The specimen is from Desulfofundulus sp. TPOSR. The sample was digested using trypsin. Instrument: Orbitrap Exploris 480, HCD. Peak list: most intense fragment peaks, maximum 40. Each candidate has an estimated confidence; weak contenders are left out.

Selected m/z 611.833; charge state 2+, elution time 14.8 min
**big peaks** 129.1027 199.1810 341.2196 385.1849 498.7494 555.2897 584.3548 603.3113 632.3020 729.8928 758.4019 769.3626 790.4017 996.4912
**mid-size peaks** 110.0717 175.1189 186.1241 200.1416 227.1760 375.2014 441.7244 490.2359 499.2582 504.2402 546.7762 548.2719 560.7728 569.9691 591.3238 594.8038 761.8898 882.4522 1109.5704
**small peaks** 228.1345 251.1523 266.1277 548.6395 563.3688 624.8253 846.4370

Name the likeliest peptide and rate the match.
#1 ILNLHQEAER (prob. 99%)

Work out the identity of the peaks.
769.3626 = y(6)+; 996.4912 = y(8)+; 555.2897 = y(9)++; 632.3020 = y(5)+; 498.7494 = y(8)++; 199.1810 = a(2)+; 385.1849 = y(6)++; 341.2196 = b(3)+; 603.3113 = precursor-NH3++; 882.4522 = y(7)+; 227.1760 = b(2)+; 175.1189 = y(1)+; 504.2402 = y(4)+; 441.7244 = y(7)++; 110.0717 = imm(H); 490.2359 = y(8)-NH3++; 200.1416 = internal LN-CO; 546.7762 = y(9)-NH3++; 375.2014 = y(3)+; 1109.5704 = y(9)+; 228.1345 = internal LN; 251.1523 = internal LH; 266.1277 = internal HQ

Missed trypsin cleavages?
None.

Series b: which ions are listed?
b2 and b3.